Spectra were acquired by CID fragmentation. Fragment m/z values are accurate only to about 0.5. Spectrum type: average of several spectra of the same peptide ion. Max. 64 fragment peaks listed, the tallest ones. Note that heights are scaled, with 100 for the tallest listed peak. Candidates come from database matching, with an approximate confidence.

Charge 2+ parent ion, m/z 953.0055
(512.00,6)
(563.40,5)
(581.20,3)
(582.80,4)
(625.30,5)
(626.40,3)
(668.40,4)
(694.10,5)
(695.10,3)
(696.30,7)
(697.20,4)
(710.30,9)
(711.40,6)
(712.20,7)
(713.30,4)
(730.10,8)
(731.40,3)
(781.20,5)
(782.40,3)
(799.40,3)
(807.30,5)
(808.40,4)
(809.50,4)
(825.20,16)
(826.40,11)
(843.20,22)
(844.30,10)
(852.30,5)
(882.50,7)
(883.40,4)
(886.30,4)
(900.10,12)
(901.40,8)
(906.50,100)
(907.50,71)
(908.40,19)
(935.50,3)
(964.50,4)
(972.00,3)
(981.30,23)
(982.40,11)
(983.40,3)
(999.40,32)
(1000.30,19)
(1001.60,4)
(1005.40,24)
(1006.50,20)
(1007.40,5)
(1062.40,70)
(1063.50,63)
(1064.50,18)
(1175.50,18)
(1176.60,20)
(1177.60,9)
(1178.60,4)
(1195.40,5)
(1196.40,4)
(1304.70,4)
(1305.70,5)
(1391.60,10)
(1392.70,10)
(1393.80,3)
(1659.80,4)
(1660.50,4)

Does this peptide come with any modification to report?
None to report.

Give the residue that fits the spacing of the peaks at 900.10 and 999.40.
It works out to 99.30, which fits valine (V) (residue mass 99.07).

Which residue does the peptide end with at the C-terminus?
Residue: lysine (K).

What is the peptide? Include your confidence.
- LAESLSEIGVPVFMADVK, 99%

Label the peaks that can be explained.
696.30 y13(2+); 710.30 y6; 712.20 b7-H2O; 713.30 b7-H2O M+1; 730.10 b7; 825.20 b8-H2O; 843.20 b8; 844.30 b8 M+1; 882.50 b9-H2O; 883.40 b9-H2O M+1; 900.10 b9; 906.50 y8; 907.50 y8 M+1; 981.30 b10-H2O; 982.40 b10-H2O M+1; 999.40 b10; 1000.30 b10 M+1; 1005.40 y9; 1006.50 y9 M+1; 1062.40 y10; 1175.50 y11; 1195.40 b12; 1196.40 b12 M+1; 1304.70 y12; 1391.60 y13; 1392.70 y13 M+1; 1659.80 b16